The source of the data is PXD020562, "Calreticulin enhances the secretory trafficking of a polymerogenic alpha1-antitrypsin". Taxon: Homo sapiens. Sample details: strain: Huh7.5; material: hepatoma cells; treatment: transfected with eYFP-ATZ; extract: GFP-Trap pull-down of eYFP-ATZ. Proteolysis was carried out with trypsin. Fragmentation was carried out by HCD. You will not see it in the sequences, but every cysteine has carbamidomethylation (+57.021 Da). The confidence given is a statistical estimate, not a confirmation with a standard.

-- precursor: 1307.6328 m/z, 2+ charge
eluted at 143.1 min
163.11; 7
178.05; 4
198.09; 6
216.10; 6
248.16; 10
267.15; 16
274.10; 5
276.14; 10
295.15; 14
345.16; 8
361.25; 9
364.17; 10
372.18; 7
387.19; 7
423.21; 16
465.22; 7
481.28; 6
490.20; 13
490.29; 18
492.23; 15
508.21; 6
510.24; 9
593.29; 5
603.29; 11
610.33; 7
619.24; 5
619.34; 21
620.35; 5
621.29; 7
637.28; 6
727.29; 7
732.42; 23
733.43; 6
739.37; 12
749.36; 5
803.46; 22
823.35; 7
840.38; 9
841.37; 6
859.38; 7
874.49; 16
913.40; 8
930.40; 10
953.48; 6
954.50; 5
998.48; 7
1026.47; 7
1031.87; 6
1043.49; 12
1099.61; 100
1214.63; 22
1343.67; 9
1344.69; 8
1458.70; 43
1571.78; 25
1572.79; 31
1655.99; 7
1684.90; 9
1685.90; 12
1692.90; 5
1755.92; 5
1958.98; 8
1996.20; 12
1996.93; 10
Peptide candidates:
- FFQSFSDALIDEDPQAALEELTK (99%)
Chemical formula: C118H176N26O41
Theoretical neutral mass: 2613.2486 Da
Bond coverage: 17 of 22
Organism: Homo sapiens
Observed mass: 2613.251 Da
Order taken from the database: F5-D7, P14-Q15, T22-K23
Peak identities: y10 = 1099.61, y13 = 1458.70, y14+i = 1572.79, y14 = 1571.78, y6 = 732.42, y11 = 1214.63, y7 = 803.46, y5 = 619.34, y4 = 490.29, b3 = 423.21, y8 = 874.49, a2 = 267.15, b4-18 = 492.23, b2 = 295.15, b9 = 1043.49, y15+i = 1685.90, b8 = 930.40, y2 = 248.16, internal FQ = 276.14, y15 = 1684.90, y3 = 361.25, b4 = 510.24, y12 = 1343.67, b9-17 = 1026.47, internal LEE = 372.18, b7 = 859.38, internal SDAL = 387.19, internal QS-18 = 198.09, internal PQAAL = 481.28, b7-18 = 841.37, internal QS = 216.10, y16 = 1755.92, internal SDA = 274.10